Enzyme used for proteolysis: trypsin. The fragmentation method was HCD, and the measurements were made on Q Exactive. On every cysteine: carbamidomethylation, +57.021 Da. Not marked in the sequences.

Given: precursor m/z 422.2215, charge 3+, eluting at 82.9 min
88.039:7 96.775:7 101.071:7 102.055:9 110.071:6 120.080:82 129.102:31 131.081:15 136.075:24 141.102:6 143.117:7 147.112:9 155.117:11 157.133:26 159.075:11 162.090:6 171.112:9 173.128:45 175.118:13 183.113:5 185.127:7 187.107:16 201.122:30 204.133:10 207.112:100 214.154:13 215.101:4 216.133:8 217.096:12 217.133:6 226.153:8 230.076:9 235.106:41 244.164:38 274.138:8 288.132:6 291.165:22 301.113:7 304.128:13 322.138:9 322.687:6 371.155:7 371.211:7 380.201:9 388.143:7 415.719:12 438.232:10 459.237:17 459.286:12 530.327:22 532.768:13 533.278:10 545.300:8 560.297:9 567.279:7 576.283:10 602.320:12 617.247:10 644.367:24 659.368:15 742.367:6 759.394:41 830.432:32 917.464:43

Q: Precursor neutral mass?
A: 1263.643 Da; that is (m/z − 1.00728) times 3.

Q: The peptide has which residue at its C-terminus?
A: Lysine, symbol K.

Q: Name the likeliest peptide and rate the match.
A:
- ISFSAN[Deamidated]NASKPK 0.99

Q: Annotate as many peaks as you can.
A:
- 120.080: imm F
- 129.102: y1-H2O
- 131.081: int. SA-CO
- 147.112: y1
- 159.075: int. SA
- 173.128: a2
- 183.113: b2-H2O
- 201.122: b2
- 207.112: int. SF-CO
- 216.133: int. SK
- 217.096: int. SF-H2O
- 226.153: y2-H2O
- 230.076: int. N[Deamidated]N
- 235.106: int. SF
- 244.164: y2
- 301.113: int. AN[Deamidated]N
- 304.128: int. SFS-H2O
- 322.138: int. SFS
- 322.687: y6^2
- 380.201: y7^2
- 388.143: int. SAN[Deamidated]N
- 415.719: y8^2
- 459.237: y9^2
- 459.286: y4
- 530.327: y5
- 532.768: y10^2
- 567.279: y11-H2O^2
- 576.283: y11^2
- 644.367: y6
- 742.367: y7-NH3
- 759.394: y7
- 830.432: y8
- 917.464: y9

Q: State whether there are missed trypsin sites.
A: No missed cleavages.

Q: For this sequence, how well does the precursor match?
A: Calculation gives m/z 422.2226, hence an error of -2.6 ppm.

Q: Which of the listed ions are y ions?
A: y1, y2, y4, y5, y6, y7, y8, y9, y10 and y11.

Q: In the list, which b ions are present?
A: b2.